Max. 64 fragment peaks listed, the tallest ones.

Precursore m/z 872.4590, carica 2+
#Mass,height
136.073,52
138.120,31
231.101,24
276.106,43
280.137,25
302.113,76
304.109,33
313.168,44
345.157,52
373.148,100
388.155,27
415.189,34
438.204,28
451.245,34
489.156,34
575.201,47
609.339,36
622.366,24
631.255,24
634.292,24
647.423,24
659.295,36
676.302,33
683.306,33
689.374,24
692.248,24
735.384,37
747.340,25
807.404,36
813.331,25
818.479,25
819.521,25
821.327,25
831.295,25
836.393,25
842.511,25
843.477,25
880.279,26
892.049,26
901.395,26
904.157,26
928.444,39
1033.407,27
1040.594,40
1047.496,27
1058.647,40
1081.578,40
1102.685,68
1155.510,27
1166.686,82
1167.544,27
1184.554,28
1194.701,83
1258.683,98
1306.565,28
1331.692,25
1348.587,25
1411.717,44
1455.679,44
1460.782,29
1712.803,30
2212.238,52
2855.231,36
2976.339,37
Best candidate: no peptide assigned
Precursor neutral mass: 1742.903 Da

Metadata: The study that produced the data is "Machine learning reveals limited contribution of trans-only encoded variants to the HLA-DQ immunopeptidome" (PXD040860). The analysed material came from Homo sapiens. Sample details: run type: fraction series; strain: IHW09023; material: HLA-homozygous B lymphoblastoid cells; medium: RPMI with 15% fetal bovine serum and sodium pyruvate; extract: HLA-DQ-bound peptides (SPVL3 antibody affinity eluate); fraction: RP-HPLC fraction 27. Enzyme: none (no digestion step). MS used: TripleTOF 5600.